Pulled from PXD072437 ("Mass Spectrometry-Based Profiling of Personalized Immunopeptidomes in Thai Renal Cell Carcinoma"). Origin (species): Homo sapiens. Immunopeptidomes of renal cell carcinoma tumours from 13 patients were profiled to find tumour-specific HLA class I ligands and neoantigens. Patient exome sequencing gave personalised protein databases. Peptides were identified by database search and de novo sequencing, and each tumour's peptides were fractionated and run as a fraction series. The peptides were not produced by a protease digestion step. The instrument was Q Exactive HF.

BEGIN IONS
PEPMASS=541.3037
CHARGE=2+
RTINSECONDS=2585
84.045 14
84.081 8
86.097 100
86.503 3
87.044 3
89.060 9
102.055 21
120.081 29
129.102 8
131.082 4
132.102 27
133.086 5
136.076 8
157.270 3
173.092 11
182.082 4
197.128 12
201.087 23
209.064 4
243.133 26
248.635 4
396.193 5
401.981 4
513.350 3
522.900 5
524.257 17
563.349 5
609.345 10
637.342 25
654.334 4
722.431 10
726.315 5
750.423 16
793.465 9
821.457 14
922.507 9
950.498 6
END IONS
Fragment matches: 86.097 imm(L/I) | 132.102 y1 | 243.133 y2-H2O | 637.342 b5 | 201.087 internal AE | 102.055 imm(E) | 524.257 b4 | 750.423 b6 | 821.457 b7 | 84.045 a1 | 173.092 internal AE-CO | 722.431 a6 | 609.345 a5 | 793.465 a7 | 922.507 a8 | 950.498 b8 | 396.193 b3
Candidates:
1) (pyro)-QQRQLIAEL (confident, 99%)
Formula: C47H80N14O15
Theoretical neutral mass: 1080.5928 Da
Precursor mass error: +0.1 ppm
Intensity explained: 72%
Precursor neutral mass: 1080.593 Da
Order taken from the database: Q1-R3